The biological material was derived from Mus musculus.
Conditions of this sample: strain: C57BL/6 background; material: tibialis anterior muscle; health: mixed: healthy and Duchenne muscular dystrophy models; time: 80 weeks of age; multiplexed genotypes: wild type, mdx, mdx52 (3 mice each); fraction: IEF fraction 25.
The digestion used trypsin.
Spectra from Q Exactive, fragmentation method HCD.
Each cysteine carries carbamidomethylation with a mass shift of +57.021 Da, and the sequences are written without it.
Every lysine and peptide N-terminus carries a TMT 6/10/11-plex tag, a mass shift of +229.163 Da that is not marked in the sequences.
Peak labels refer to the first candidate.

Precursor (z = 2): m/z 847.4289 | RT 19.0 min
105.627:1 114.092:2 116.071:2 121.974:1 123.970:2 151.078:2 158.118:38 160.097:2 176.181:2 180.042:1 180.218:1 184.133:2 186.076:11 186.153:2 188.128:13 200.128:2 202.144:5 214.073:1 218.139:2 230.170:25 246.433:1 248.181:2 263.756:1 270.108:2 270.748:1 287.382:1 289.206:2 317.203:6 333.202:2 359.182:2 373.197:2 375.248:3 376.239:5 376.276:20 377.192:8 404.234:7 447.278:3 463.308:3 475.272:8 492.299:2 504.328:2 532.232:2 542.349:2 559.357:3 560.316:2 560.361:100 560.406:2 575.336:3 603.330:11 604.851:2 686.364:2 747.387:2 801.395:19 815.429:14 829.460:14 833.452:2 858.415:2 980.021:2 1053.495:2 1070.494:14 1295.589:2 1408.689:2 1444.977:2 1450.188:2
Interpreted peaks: 560.361 is y3, 230.170 is intact tag, 376.276 is y1, 801.395 is b6-CH4SO, 815.429 is precursor-CH4SO^2, 1070.494 is b9-CH4SO, 829.460 is y6, 603.330 is b4, 475.272 is b3, 404.234 is b2, 317.203 is b1, 376.239 is a2, 447.278 is a3, 463.308 is y2, 575.336 is a4, 542.349 is y3-H2O, 686.364 is b5-CH4SO, 289.206 is a1, 858.415 is b7-CH4SO, 270.108 is int. DGP
Proposed sequence: SSAQM(ox)DGPDPSK (0.99)
Intensity explained: 64%
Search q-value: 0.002
Species: Mus musculus
Neutral mass: 1692.843 Da
Residues whose order the peaks leave open: M5-D6, G7-D9